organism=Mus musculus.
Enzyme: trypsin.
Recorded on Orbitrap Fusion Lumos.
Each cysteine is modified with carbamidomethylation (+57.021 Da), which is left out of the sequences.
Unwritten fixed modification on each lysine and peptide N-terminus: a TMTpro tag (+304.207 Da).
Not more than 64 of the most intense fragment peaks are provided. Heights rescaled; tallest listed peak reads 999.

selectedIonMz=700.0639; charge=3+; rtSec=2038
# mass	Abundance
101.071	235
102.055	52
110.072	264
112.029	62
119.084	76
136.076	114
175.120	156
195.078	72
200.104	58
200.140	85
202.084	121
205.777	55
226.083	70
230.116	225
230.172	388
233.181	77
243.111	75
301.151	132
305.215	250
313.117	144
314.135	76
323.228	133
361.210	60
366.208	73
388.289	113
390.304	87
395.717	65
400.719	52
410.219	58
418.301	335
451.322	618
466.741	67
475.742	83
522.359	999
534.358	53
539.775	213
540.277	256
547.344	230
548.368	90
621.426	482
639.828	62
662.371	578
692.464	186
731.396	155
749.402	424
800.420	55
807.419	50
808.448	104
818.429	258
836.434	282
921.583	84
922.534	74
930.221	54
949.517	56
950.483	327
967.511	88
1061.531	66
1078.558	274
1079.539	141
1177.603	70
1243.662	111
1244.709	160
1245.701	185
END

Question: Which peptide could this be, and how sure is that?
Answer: LEDSSNQVTQAVAK
Confidence: very strong

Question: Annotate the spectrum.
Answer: y1 451.322 | y2 522.359 | y3 621.426 | y4 692.464 | b1 418.301 | b2 547.344 | b3 662.371 | b4 749.402 | b5 836.434 | b6 950.483 | b8 1177.603 | b4-H2O 731.396 | b5-H2O 818.429 | a1 390.304 | internal QA 200.104 | internal SN 202.084 | internal TQ 230.116 | internal NQ 243.111 | internal TQA 301.151 | immonium Q 101.071 | immonium E 102.055 | cleaved tag 305.215

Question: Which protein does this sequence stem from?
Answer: Utrophin (Utrn, E9Q6R7), residues 628 to 641.